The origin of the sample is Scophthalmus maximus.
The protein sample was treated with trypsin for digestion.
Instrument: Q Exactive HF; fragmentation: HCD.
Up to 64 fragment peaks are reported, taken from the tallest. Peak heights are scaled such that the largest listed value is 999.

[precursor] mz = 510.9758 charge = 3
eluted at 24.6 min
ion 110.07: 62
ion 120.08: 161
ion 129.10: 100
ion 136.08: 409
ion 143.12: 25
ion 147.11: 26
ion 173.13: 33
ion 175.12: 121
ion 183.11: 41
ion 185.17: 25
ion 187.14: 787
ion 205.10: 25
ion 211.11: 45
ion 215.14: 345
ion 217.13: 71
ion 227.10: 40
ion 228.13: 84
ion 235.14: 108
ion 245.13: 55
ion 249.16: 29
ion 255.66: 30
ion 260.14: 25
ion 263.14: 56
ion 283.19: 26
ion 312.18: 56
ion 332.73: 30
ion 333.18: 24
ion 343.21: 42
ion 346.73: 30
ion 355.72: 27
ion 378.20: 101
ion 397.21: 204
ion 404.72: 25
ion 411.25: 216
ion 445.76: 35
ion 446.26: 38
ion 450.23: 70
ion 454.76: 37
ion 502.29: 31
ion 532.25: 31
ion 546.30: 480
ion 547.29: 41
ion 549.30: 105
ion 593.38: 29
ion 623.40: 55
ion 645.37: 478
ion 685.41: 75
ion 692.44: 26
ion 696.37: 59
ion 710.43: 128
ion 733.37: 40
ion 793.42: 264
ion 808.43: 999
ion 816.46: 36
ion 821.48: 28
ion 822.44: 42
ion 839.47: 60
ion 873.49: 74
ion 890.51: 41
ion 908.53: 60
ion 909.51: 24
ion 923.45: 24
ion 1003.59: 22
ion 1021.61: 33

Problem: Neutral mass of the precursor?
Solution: 1529.906 Da. Working: subtract the proton mass 1.00728 from the m/z, then multiply by 3.

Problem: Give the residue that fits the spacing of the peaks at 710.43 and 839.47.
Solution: The residue matching the gap of 129.04 is glutamate (E), residue mass 129.04.

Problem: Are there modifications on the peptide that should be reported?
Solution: No, there is none to report.

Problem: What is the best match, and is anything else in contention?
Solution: KLHTLVESLVVHR
Probability correct: 99%

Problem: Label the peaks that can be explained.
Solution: 175.12 y1; 312.18 y2; 411.25 y3; 255.66 y4++; 623.40 y5; 710.43 y6; 355.72 y6++; 839.47 y7; 645.37 y11++; 593.38 b5; 692.44 b6; 346.73 b6++; 821.48 b7; 908.53 b8; 454.76 b8++; 1021.61 b9; 822.44 y7-NH3; 890.51 b8-H2O; 445.76 b8-H2O++; 1003.59 b9-H2O; 502.29 b9-H2O++; 110.07 H immonium
Likely co-fragmented peptide: LNPFVTSSR (2+), giving 228.13 b2; 450.23 y4; 549.30 y5; 696.37 y6; 793.42 y7